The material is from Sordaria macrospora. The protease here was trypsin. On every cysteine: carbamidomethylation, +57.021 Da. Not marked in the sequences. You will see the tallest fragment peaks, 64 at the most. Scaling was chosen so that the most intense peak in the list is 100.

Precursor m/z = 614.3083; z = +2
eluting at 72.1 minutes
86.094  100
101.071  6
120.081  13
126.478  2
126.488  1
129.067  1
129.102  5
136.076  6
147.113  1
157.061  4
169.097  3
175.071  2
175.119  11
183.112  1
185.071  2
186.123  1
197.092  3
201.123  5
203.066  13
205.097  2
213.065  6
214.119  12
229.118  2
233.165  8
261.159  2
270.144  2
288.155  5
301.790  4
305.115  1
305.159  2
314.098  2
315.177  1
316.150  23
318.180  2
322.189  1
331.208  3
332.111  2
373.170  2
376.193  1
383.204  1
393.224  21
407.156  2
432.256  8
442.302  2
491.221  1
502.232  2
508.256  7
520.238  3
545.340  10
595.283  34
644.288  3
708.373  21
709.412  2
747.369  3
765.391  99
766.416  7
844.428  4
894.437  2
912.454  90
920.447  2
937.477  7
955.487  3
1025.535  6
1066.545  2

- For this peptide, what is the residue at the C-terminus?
  The residue is arginine (R).

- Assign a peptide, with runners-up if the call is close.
  1. SDIFGLSDAFR (90%)

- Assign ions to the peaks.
  86.094 L/I immonium, 120.081 F immonium, 175.071 a2, 175.119 y1, 183.112 internal LS-H2O, 201.123 internal LS, 203.066 b2, 205.097 internal FG, 229.118 internal DI, 233.165 internal IF-CO, 261.159 internal IF, 288.155 a3, 305.159 y2-NH3, 316.150 b3, 318.180 internal IFG, 322.189 y2, 373.170 internal GLSD, 376.193 y3-NH3, 383.204 y7++, 393.224 y3, 491.221 y4-NH3, 502.232 b5-H2O, 508.256 y4, 520.238 b5, 595.283 y5, 708.373 y6, 747.369 y7-H2O, 765.391 y7, 894.437 y8-H2O, 912.454 y8, 1025.535 y9

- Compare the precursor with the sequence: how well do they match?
  Using the theoretical m/z of 614.3039, one obtains an error of +7.2 ppm.

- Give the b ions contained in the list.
  b2, b3 and b5.